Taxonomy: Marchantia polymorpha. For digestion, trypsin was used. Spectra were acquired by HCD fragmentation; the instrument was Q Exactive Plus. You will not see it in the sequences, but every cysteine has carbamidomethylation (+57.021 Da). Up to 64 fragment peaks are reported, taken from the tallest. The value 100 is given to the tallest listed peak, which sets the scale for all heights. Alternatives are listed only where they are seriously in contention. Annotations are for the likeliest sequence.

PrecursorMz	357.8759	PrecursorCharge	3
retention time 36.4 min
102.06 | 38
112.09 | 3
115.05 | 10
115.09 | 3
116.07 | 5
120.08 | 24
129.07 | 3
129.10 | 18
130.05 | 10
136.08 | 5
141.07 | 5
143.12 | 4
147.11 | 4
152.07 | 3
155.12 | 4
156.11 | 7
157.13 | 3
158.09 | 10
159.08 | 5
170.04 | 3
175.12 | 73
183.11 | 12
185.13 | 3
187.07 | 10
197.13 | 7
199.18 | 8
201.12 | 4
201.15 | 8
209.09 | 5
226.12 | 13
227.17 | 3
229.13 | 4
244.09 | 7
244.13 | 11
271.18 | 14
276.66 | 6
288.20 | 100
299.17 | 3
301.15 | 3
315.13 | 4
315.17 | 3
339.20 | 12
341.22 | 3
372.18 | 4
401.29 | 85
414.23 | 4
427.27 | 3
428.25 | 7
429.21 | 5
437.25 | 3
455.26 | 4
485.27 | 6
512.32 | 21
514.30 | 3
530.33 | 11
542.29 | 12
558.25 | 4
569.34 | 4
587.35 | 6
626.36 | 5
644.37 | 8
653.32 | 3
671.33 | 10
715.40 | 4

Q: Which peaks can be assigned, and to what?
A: y(1) +R at 175.12, y(2) +I at 288.20, y(3) +I at 401.29, y(3)++ at 201.15, y(4) +E at 530.33, y(5) +G at 587.35, y(6) +G at 644.37, y(7) +A at 715.40, b(2) +DK at 244.13, b(4) +IA at 428.25, b(5) +G at 485.27, b(6) +G at 542.29, b(7) +E at 671.33, y(1)-NH3 at 158.09, y(2)-NH3 at 271.18, y(4)-H2O at 512.32, y(5)-H2O at 569.34, y(6)-H2O at 626.36, b(2)-H2O at 226.12, b(3)-H2O at 339.20, b(7)-H2O at 653.32, a(6) at 514.30, int(GG) at 115.05, int(AG) at 129.07, int(IA-CO) at 157.13, int(GE-CO) at 159.08, int(IA) at 185.13, int(GE) at 187.07, int(II-CO) at 199.18, int(II) at 227.17, int(GGE) at 244.09, int(IAGG) at 299.17, int(AGGE) at 315.13, immonium E at 102.06, immonium R-NH3 at 112.09

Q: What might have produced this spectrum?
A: DKIAGGEIIR
ID confidence: confident, 99%
Runners-up: none found